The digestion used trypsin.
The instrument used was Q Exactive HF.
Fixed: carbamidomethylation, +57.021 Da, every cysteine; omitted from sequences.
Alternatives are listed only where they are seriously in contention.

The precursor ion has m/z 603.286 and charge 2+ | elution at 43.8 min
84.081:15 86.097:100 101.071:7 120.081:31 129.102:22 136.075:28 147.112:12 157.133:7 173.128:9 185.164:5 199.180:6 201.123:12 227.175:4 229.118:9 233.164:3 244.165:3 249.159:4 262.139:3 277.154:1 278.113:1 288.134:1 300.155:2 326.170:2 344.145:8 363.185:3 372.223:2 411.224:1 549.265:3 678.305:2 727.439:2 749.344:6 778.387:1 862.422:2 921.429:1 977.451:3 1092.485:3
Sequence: LDDLAEWTDK
Assignment confidence: 99%
Alternative assignments: n/a
Mods: none
Elemental formula: C53H80N12O20
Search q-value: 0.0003
Explained peaks: y1 147.112; y2 262.139; y3 363.185; y4 549.265; y5 678.305; y6 749.344; y7 862.422; y8 977.451; y9 1092.485; b2 229.118; b3 344.145; y1-H2O 129.102; a2 201.123; int(WT) 288.134; int(DLA) 300.155; imm(K-NH3) 84.081; imm(L/I) 86.097